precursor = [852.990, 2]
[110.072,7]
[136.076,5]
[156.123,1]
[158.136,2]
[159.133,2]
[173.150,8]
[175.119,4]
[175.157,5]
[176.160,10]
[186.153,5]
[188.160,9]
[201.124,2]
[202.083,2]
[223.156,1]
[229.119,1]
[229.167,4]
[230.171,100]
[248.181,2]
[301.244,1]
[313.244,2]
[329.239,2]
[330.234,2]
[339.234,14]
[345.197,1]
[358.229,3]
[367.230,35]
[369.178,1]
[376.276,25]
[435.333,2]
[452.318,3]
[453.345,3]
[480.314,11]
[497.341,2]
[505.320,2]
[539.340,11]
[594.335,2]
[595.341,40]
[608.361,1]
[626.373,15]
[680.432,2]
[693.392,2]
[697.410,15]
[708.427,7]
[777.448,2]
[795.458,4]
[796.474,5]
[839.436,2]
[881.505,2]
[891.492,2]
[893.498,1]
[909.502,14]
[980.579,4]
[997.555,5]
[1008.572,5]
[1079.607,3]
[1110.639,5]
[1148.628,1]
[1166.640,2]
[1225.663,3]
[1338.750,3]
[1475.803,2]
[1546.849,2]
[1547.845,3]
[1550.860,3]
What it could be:
  [TMT6plex]-HLDLSNVASYK[TMT6plex] [99%]
PTMs: a TMT 6/10/11-plex tag on the N-terminus and a TMT 6/10/11-plex tag on K11
Share of listed intensity explained: 80%
Observed mass: 1703.965 Da
Ions assigned:
* 376.276 = y1
* 539.340 = y2
* 626.373 = y3
* 697.410 = y4
* 796.474 = y5
* 997.555 = y7
* 1110.639 = y8
* 1225.663 = y9
* 1338.750 = y10
* 367.230 = b1
* 480.314 = b2
* 595.341 = b3
* 708.427 = b4
* 795.458 = b5
* 909.502 = b6
* 1008.572 = b7
* 1079.607 = b8
* 1166.640 = b9
* 608.361 = y3-18
* 893.498 = y6-17
* 777.448 = b5-18
* 891.492 = b6-18
* 1148.628 = b9-18
* 339.234 = a1
* 452.318 = a2
* 680.432 = a4
* 881.505 = a6
* 980.579 = a7
* 201.124 = int(LS)
* 202.083 = int(SN)
* 229.119 = int(LD)
* 110.072 = imm. H
* 136.076 = imm. Y
* 230.171 = cleaved tag

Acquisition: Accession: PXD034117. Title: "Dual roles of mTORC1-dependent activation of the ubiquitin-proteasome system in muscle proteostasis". The sample under study is from Mus musculus. Recorded for this sample: material: skeletal muscle. The proteins were cleaved with trypsin. Acquired on Q Exactive HF.